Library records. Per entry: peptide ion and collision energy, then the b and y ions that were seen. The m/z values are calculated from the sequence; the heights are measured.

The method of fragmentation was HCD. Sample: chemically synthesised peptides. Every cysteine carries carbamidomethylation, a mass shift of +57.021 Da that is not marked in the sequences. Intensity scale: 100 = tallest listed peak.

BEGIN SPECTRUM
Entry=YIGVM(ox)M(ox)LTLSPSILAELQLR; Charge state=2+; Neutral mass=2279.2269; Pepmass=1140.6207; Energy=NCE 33
M/Z,Relative intensity,label
175.119,8,y1
277.155,12,b2
288.203,3,y2
334.176,13,b3
416.262,6,y3
433.245,5,b4
529.346,11,y4
580.280,4,b5
658.388,6,y5
727.315,6,b6
729.425,10,y6
840.399,5,b7
842.509,15,y7
941.447,2,b8
955.594,2,y8
1042.625,6,y9
1139.678,100,y10
1141.563,4,b10
1226.710,85,y11
1339.794,39,y12
1440.842,45,y13
1553.926,11,y14
1700.962,2,y15
END SPECTRUM

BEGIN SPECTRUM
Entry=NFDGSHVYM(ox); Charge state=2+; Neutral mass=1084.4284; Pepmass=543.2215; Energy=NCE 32
M/Z,Relative intensity,label
166.053,100,y1
262.119,30,b2
329.117,45,y2
377.146,6,b3
428.185,10,y3
565.244,20,y4
652.276,9,y5
658.258,12,b6
709.297,58,y6
757.326,11,b7
824.324,77,y7
920.390,4,b8
971.393,10,y8
END SPECTRUM

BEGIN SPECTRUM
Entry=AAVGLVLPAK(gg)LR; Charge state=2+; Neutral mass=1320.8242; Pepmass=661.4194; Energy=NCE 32
M/Z,Relative intensity,label
143.081,5,b2
175.119,5,y1
242.150,8,b3
288.203,2,y2
299.171,14,b4
406.261,2,y6++
412.255,19,b5
511.324,10,b6
512.337,1,y8++
530.341,1,y3
601.378,2,y4
624.408,2,b7
698.431,100,y5
811.515,60,y6
910.583,58,y7
1023.667,10,y8
1179.757,3,y10
END SPECTRUM

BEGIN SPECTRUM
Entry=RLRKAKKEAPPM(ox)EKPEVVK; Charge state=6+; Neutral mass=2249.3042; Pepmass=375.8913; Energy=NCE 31
M/Z,Relative intensity,label
147.113,43,y1
173.128,4,y3++
213.650,3,b3++
246.181,25,y2
251.845,3,b6+++
277.698,3,b4++
286.176,3,y5++
294.543,12,b7+++
313.216,2,b5++
337.558,10,b8+++
345.250,9,y3
350.224,4,y6++
361.237,99,b9+++
377.264,14,b6++
393.588,100,b10+++
414.745,2,y7++
425.938,14,b11+++
441.311,13,b7++
474.292,4,y4
474.950,8,b12+++
488.263,7,y8++
505.833,11,b8++
517.964,4,b13+++
536.789,4,y9++
541.351,23,b9++
571.345,28,y5
589.878,5,b10++
638.404,2,b11++
699.440,3,y6
828.483,2,y7
END SPECTRUM

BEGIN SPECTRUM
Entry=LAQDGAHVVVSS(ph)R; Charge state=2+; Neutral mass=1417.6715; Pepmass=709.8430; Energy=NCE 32
M/Z,Relative intensity,label
175.119,52,y1
185.128,75,b2
428.214,41,b4
556.273,20,b6
627.286,18,y5
693.331,100,b7
792.400,80,b8
891.468,76,b9
990.537,79,b10
END SPECTRUM

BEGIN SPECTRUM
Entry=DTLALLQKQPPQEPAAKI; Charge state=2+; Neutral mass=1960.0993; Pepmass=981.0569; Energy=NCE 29
M/Z,Relative intensity,label
260.197,21,y2
330.166,21,b3
401.203,53,b4
499.324,32,y5
514.287,28,b5
627.371,12,b6
731.899,7,b13++
853.478,9,y8
950.531,100,y9
1011.583,60,b9
1078.589,9,y10
1206.684,13,y11
1334.743,27,y12
1447.827,12,y13
END SPECTRUM

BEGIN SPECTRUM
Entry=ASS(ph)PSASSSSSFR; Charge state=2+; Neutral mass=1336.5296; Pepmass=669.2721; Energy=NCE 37
M/Z,Relative intensity,label
159.076,11,b2
175.119,29,y1
322.187,3,y2
326.075,3,b3
409.219,5,y3
496.251,16,y4
506.738,12,y10++
583.283,25,y5
670.315,41,y6
757.348,100,y7
828.385,76,y8
915.417,45,y9
1012.469,44,y10
END SPECTRUM

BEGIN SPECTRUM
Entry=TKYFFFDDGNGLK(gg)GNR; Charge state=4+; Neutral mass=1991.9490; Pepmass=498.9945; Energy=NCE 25
M/Z,Relative intensity,label
175.119,7,y1
230.150,11,b2
289.162,4,y2
294.664,13,y4++
344.179,5,b5++
346.183,50,y3
351.206,3,y5++
379.717,4,y6++
387.187,2,y10+++
393.213,3,b3
436.209,17,y11+++
436.738,4,y7++
465.249,24,y8++
475.226,6,b7++
522.763,33,y9++
534.255,2,y13+++
540.282,30,b4
580.276,100,y10++
588.321,40,y4
631.308,3,y15+++
653.810,55,y11++
687.350,62,b5
701.405,8,y5
727.345,6,y12++
758.427,17,y6
834.419,5,b6
929.491,4,y8
END SPECTRUM

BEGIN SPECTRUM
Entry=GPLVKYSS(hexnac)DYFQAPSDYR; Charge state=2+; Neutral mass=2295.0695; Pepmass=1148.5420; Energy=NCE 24
M/Z,Relative intensity,label
175.119,7,y1
268.166,9,b3
338.182,95,y2
367.234,40,b4
495.329,13,b5
637.294,100,y5
658.392,48,b6
708.331,61,y6
745.424,12,b7
836.390,10,y7
965.429,8,y14++
983.458,30,y8
1146.521,48,y9
1150.563,11,b9
1313.626,9,b10
1551.660,8,y11
END SPECTRUM

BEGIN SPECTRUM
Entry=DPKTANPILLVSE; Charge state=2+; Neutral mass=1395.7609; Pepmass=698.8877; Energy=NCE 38
M/Z,Relative intensity,label
148.060,29,y1
213.087,2,b2
235.092,62,y2
314.158,6,b6++
334.161,7,y3
341.182,4,b3
362.685,68,b7++
419.227,29,b8++
442.230,2,b4
475.769,10,b9++
513.267,6,b5
532.311,2,b10++
625.361,6,b12++
627.310,100,b6
724.362,3,b7
837.446,31,b8
950.531,31,b9
1063.615,9,b10
END SPECTRUM

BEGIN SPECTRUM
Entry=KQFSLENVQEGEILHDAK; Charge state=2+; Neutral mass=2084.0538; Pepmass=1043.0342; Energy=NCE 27
M/Z,Relative intensity,label
218.150,16,y2
333.177,27,y3
470.236,88,y4
583.320,41,y5
604.345,20,b5
696.404,16,y6
733.388,18,b6
876.949,24,b15++
882.468,37,y8
914.957,22,y16++
934.463,100,b16++
946.499,35,b8
969.981,49,b17++
978.987,45,y17++
1011.511,41,y9
1139.569,47,y10
1203.600,27,b10
1238.638,27,y11
1352.680,41,y12
1389.664,24,b12
1481.723,27,y13
1594.807,20,y14
1615.833,22,b14
1681.839,27,y15
1828.908,18,y16
END SPECTRUM

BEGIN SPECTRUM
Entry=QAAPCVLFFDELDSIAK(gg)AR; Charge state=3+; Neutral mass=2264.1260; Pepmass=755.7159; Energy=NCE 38
M/Z,Relative intensity,label
175.119,30,y1
200.103,27,b2
246.156,17,y2
271.140,33,b3
488.294,23,y3
559.331,90,y4
627.292,20,b6
672.415,28,y5
740.376,20,b7
759.447,79,y6
874.474,100,y7
887.444,8,b8
987.558,31,y8
1116.601,24,y9
1231.628,33,y10
1378.696,26,y11
1525.765,16,y12
END SPECTRUM

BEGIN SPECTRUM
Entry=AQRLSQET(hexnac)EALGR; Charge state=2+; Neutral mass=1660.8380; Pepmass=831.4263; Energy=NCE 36
M/Z,Relative intensity,label
175.119,87,y1
200.103,39,b2
232.140,25,y2
356.204,62,b3
416.262,100,y4
469.288,7,b4
684.379,9,b6
731.878,28,y11++
813.421,48,b7
849.431,38,y6
1106.532,11,y8
1193.564,36,y9
1246.591,37,b9
1306.649,49,y10
1487.734,26,b12
END SPECTRUM